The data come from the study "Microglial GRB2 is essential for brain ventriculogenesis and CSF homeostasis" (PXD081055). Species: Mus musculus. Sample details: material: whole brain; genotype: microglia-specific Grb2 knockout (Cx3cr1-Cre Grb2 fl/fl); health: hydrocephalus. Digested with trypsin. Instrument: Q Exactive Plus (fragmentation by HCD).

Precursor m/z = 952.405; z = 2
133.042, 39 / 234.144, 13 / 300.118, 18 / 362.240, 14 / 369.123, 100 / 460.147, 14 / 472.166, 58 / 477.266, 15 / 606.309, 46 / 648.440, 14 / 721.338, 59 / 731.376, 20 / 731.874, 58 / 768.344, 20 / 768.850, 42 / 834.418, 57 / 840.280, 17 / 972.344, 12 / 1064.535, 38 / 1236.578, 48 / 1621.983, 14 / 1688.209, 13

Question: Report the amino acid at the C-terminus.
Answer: K, that is, lysine.

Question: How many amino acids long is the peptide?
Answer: 17 residues.

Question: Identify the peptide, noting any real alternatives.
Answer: [Gln->pyro-Glu]-QPC[Carbamidomethyl]PSDGDMVIDEDKSK [almost certain, 99%]

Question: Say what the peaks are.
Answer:
369.123 → b(3)
721.338 → y(6)
472.166 → int(PSDGD)
834.418 → y(7)
1236.578 → y(11)
606.309 → y(5)
133.042 → imm C(cam)
1064.535 → y(9)
768.344 → y(14) 2+
300.118 → int(PSD)
840.280 → b(8)
477.266 → y(4)
362.240 → y(3)
460.147 → int(C[Carbamidomethyl]PSD)
234.144 → y(2)

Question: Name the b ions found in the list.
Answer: b3 and b8.

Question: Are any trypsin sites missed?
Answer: Yes, 1; the enzyme did not cut after K15.

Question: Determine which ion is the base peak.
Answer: mz=369.123; ion=b(3); description=the first 3 residues (QPC), charge 1+